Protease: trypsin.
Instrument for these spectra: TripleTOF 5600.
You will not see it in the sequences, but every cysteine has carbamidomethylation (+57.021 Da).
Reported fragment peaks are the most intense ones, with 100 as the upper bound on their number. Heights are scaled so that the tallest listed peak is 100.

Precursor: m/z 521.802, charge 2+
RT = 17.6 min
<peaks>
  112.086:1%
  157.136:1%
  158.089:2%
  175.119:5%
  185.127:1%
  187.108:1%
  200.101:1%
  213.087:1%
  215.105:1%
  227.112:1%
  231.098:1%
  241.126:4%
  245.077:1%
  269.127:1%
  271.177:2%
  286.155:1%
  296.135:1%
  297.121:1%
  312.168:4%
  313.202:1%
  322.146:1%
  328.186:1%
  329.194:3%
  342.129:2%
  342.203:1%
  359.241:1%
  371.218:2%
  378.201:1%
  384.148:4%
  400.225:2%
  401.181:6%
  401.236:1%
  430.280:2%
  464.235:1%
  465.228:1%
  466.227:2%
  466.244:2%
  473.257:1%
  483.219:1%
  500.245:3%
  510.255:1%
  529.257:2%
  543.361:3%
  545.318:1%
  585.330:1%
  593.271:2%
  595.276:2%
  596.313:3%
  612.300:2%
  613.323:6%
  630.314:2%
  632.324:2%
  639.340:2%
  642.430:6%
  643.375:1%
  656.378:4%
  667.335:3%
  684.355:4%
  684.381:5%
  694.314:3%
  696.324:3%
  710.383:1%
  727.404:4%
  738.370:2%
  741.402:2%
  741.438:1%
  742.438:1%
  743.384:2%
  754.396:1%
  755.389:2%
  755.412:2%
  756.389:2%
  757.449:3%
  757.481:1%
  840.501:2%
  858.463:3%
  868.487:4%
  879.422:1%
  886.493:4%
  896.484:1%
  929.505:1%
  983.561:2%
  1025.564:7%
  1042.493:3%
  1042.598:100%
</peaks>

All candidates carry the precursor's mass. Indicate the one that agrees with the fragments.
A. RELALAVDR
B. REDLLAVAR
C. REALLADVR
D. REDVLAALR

Option D, REDVLAALR. Compare the matched b and y ions: 5 for A, 7 for B, 5 for C and 15 for D.

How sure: 0.99
Ion assignments: 112.09: R-NH3 immonium, 158.09: y1-NH3, 175.12: y1, 269.13: b2-NH3, 271.18: y2-NH3, 286.16: b2, 313.20: y6-NH3^2, 328.19: internal DVL, 342.20: y3-NH3, 359.24: y3, 378.20: b7^2, 384.15: b3-NH3, 401.18: b3, 430.28: y4, 483.22: b4-NH3, 500.25: b4, 543.36: y5, 585.33: a5, 596.31: b5-NH3, 613.32: b5, 642.43: y6, 656.38: a6, 667.34: b6-NH3, 684.36: b6, 727.40: a7, 738.37: b7-NH3, 755.41: b7, 757.45: y7, 840.50: a8, 868.49: b8, 886.49: y8, 1042.60: p
Probably mixed in: AGAQGQVAAITEAAM(ox)R [z=3] - 200.10: b3, 464.24: y4, 593.27: y5, 694.31: y6